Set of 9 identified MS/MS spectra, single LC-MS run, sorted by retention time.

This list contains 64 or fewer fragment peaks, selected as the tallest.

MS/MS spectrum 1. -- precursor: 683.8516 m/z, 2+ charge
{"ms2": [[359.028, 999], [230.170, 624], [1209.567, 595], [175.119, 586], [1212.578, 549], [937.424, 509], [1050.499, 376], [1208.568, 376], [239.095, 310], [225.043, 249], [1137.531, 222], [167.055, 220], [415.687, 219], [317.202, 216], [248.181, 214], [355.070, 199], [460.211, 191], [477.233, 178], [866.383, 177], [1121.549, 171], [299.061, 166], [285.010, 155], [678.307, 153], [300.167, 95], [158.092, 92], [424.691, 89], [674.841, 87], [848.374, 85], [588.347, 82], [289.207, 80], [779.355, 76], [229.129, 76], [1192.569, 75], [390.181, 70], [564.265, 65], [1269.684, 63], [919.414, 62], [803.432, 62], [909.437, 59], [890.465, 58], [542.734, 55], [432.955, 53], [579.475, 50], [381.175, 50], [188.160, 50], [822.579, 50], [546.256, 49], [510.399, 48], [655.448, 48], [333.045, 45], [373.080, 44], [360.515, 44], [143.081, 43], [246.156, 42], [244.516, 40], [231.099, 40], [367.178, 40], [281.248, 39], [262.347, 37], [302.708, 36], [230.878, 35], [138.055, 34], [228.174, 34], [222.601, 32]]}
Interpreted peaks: y1 175.12 | y2 246.16 | y6 588.35 | y8 803.43 | y9 890.47 | b1 317.20 | b2 477.23 | b3 564.27 | b4 678.31 | b5 779.36 | b6 866.38 | b7 937.42 | b8 1050.50 | b9 1121.55 | y1-NH3 158.09 | y2-NH3 229.13 | y3-NH3 300.17 | b3-H2O 546.26 | b6-H2O 848.37 | b7-H2O 919.41 | a1 289.21 | p-H2O++ 674.84 | intact tag 230.17
Proposed peptide: (tmt)-SC(cam)SNTSALAAR, near certain

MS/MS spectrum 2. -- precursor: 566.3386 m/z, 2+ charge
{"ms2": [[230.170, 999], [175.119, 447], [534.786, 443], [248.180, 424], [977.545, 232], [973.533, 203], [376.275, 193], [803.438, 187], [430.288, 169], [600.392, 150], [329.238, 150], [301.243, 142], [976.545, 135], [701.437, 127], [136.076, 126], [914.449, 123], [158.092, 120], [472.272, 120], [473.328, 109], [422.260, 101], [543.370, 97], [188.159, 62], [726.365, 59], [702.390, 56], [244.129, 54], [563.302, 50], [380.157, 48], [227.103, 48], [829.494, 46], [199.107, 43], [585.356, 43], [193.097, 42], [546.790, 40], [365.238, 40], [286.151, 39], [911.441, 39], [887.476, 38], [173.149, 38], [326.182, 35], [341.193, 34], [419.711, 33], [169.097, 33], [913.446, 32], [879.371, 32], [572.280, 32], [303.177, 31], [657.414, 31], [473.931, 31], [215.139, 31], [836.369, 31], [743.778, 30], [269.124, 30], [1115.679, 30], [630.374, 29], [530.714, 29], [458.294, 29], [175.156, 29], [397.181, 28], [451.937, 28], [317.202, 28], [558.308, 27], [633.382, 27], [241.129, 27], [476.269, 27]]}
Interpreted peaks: y1 175.12 | y2 303.18 | y6 702.39 | y7 803.44 | b1 329.24 | b2 430.29 | b3 543.37 | b4 600.39 | b5 701.44 | b6 829.49 | y1-NH3 158.09 | y2-NH3 286.15 | y5-NH3 572.28 | a1 301.24 | intact tag 230.17
Proposed peptide: (tmt)-VTLGTQQR, near certain

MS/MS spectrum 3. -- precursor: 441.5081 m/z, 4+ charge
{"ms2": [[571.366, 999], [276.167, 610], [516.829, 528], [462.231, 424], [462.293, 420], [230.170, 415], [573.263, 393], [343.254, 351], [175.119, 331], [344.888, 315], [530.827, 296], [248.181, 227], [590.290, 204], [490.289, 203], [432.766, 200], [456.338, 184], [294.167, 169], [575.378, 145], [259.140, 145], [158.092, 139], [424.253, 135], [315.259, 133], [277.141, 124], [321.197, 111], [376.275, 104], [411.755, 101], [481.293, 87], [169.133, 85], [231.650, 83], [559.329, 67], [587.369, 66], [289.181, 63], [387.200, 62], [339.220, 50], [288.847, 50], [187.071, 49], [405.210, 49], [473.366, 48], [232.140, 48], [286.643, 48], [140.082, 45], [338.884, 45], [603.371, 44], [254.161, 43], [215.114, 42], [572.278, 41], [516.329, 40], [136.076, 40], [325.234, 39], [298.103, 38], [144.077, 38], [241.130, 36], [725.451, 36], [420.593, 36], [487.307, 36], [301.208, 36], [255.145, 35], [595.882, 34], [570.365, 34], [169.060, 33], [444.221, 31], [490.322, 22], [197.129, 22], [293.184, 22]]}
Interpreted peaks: y1 175.12 | y2 276.17 | y3 405.21 | y4 462.23 | y5 590.29 | b1 343.25 | b2 456.34 | b3 571.37 | b5++ 432.77 | b5+++ 288.85 | b6++ 481.29 | b6+++ 321.20 | b7++ 530.83 | b8++ 587.37 | y1-NH3 158.09 | y2-NH3 259.14 | y3-H2O 387.20 | y4-H2O 444.22 | y5-H2O 572.28 | y5-NH3 573.26 | y5-H2O++ 286.64 | b5-NH3++ 424.25 | a1 315.26 | internal-GE-H2O 169.06 | internal-PV-CO 169.13 | internal-GE 187.07 | internal-PV 197.13 | internal-RP 254.16 | internal-HR 294.17 | internal-HRPV 490.29 | intact tag 230.17
Proposed peptide: (tmt)-LLDHRPVIQGETR, near certain

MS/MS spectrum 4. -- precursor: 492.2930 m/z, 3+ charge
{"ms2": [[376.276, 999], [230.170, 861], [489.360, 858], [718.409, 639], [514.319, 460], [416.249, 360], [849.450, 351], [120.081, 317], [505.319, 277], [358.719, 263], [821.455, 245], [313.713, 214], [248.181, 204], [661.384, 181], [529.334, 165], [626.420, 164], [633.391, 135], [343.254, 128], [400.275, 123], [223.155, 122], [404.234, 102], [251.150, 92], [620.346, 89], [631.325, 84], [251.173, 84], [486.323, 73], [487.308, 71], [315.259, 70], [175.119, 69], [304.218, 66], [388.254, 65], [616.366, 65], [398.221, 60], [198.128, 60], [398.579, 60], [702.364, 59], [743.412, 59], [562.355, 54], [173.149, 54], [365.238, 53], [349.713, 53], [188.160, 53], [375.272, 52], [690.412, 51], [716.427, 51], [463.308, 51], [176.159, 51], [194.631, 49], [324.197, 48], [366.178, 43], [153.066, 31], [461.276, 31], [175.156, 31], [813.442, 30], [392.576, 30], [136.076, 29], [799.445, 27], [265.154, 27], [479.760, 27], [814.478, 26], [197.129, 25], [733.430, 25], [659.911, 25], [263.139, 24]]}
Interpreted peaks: y1 376.28 | y2 489.36 | y3 626.42 | y3++ 313.71 | y5 814.48 | b1 343.25 | b2 400.28 | b3 514.32 | b4 661.38 | b5 718.41 | b6 849.45 | a1 315.26 | a3 486.32 | a4 633.39 | a5 690.41 | a6 821.46 | internal-HL-CO 223.16 | internal-HL 251.15 | F immonium 120.08 | intact tag 230.17
Proposed peptide: (tmt)-IGNFGMHLK(tmt), near certain

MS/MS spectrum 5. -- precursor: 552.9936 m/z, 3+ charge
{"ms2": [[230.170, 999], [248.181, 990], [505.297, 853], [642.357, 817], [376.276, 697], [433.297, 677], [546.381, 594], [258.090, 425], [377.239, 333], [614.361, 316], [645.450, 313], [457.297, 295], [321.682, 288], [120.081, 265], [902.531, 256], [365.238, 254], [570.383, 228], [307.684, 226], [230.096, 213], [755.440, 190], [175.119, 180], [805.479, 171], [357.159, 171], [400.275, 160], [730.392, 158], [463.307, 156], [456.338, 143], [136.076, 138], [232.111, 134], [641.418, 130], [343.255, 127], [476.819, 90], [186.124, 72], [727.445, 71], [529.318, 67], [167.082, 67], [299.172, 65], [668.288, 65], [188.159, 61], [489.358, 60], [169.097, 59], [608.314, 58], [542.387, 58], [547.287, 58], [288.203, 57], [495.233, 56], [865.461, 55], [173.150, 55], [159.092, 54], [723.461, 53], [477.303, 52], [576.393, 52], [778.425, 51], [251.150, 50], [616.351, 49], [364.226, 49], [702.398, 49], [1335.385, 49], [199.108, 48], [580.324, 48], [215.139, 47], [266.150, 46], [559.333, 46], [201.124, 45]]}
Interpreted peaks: y1 376.28 | y2 433.30 | y3 546.38 | y4 645.45 | y5 805.48 | y6 902.53 | b1 377.24 | b2 505.30 | b3 642.36 | b3++ 321.68 | b4 755.44 | a2 477.30 | a3 614.36 | a4 727.45 | internal-PC(cam)-CO 230.10 | internal-HL 251.15 | internal-PC(cam) 258.09 | internal-PC(cam)V 357.16 | F immonium 120.08 | intact tag 230.17
Proposed peptide: (tmt)-FQHLPC(cam)VLGK(tmt), near certain

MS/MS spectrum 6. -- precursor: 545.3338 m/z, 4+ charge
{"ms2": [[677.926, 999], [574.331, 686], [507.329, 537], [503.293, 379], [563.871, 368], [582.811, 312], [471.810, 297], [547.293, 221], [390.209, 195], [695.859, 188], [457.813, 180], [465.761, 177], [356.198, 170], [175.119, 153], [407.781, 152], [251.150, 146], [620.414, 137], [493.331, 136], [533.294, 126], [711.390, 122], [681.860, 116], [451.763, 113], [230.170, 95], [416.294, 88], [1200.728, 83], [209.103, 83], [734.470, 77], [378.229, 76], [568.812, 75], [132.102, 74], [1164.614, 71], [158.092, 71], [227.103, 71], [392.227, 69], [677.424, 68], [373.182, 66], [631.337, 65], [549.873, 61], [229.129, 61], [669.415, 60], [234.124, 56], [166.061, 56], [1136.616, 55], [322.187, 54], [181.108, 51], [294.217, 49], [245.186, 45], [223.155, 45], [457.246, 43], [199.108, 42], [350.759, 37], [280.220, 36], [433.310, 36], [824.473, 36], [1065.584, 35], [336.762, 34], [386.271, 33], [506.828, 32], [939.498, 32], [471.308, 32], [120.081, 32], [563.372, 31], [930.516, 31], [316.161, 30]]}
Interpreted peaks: y1 175.12 | y4 390.21 | y5 503.29 | y6 574.33 | y7 711.39 | y7++ 356.20 | y8 824.47 | y9 939.50 | b1++ 294.22 | b2++ 350.76 | b3++ 407.78 | b4++ 471.81 | b5++ 507.33 | b6++ 563.87 | b7++ 620.41 | b8++ 677.93 | b9++ 734.47 | y1-NH3 158.09 | y2-NH3 229.13 | y3-NH3 316.16 | y4-NH3 373.18 | b8-NH3++ 669.42 | internal-HA-CO 181.11 | internal-HA 209.10 | internal-LH-CO 223.16 | internal-LH 251.15 | internal-LHA 322.19 | intact tag 230.17
Proposed peptide: (tmt)-K(tmt)LNQALLDLHALGSAR, near certain

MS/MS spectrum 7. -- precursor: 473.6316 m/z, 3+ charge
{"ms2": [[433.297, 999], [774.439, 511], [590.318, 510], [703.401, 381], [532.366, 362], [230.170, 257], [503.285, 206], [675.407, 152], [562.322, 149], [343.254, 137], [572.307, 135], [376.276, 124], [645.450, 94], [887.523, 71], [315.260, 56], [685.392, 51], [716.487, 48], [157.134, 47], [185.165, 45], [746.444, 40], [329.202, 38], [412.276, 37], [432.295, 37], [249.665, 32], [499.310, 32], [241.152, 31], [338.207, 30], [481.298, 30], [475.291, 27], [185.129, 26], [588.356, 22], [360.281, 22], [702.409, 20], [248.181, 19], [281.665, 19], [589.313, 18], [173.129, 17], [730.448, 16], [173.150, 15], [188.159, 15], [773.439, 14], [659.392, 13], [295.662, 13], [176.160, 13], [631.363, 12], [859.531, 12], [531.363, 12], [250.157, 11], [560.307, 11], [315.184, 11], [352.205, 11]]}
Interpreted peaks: y1 376.28 | y2 433.30 | y3 532.37 | y4 645.45 | y5 716.49 | b1 343.25 | b2 503.29 | b3 590.32 | b4 703.40 | b5 774.44 | b6 887.52 | b3-H2O 572.31 | b4-H2O 685.39 | a1 315.26 | a2 475.29 | a3 562.32 | a4 675.41 | a5 746.44 | a6 859.53 | internal-IA-CO 157.13 | internal-IA 185.13 | intact tag 230.17
Proposed peptide: (tmt)-IC(cam)SIALVGK(tmt), near certain

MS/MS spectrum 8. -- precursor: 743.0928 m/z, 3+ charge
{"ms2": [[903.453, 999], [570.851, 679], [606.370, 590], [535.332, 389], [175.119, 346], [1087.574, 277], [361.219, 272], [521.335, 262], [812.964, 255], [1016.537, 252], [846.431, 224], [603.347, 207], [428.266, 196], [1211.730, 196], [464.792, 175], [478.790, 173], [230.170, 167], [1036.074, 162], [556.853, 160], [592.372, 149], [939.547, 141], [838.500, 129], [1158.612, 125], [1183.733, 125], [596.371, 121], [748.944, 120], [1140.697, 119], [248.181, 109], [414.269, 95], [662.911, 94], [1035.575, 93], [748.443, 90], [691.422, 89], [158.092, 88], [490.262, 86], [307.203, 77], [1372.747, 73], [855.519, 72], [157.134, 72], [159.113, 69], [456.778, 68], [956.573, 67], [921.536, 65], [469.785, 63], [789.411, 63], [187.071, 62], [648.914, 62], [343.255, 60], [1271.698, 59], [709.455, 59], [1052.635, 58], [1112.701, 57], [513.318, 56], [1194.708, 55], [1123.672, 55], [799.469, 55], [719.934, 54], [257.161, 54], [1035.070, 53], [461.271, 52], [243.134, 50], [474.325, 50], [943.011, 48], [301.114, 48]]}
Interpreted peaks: y1 175.12 | y3 361.22 | y4 490.26 | y5 603.35 | y7 789.41 | y8 846.43 | y9 903.45 | y10 1016.54 | y11 1087.57 | y12 1158.61 | y13 1271.70 | y14 1372.75 | y18++ 943.01 | b1 343.26 | b3++ 307.20 | b5 855.52 | b5++ 428.27 | b6 956.57 | b6++ 478.79 | b7++ 535.33 | b8 1140.70 | b8++ 570.85 | b9 1211.73 | b9++ 606.37 | b10++ 662.91 | b11++ 691.42 | b12++ 719.93 | b13++ 748.44 | b14++ 812.96 | y1-NH3 158.09 | y2-NH3 257.16 | b3-NH3 596.37 | b4-NH3 709.46 | b5-NH3 838.50 | b6-NH3 939.55 | b6-H2O++ 469.79 | b7-NH3 1052.64 | b8-NH3 1123.67 | b9-NH3 1194.71 | a8 1112.70 | a9 1183.73 | internal-GE 187.07 | internal-LE 243.13 | internal-GGGE 301.11 | intact tag 230.17 | b13++ isotope 748.94
Proposed peptide: (tmt)-LNRLETLAAIGGGELESVR, near certain

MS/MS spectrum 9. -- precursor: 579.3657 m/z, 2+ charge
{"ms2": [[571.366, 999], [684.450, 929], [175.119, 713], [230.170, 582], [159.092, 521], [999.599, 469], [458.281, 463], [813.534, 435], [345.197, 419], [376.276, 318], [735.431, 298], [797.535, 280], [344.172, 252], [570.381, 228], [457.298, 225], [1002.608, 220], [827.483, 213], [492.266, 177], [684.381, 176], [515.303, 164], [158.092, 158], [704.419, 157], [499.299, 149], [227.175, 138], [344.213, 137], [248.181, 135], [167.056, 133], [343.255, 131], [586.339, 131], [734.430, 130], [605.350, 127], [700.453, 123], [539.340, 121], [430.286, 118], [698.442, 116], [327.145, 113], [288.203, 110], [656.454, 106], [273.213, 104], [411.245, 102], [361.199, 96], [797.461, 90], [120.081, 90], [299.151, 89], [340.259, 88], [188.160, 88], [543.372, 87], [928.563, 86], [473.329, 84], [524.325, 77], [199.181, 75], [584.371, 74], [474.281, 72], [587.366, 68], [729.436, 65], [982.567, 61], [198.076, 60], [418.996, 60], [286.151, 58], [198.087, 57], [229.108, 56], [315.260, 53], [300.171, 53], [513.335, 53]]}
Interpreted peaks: y1 175.12 | y2 361.20 | y3 474.28 | y4 587.37 | y5 700.45 | y6 813.53 | b1 345.20 | b2 458.28 | b3 571.37 | b4 684.45 | b5 797.54 | y1-NH3 158.09 | y2-NH3 344.17 | a2 430.29 | a3 543.37 | a4 656.45 | internal-LL-CO 199.18 | internal-LL 227.18 | internal-LW 300.17 | internal-LLL 340.26 | W immonium 159.09 | intact tag 230.17
Proposed peptide: (tmt)-DLLLLWR, near certain

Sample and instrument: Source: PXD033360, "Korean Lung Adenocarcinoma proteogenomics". Sample species: Homo sapiens. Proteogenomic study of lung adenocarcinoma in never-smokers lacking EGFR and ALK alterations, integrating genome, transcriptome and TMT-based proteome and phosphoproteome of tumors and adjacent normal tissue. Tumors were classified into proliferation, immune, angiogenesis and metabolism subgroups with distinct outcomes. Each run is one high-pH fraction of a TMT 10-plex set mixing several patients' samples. Cleaved with trypsin. Recorded with HCD fragmentation (instrument: Q Exactive).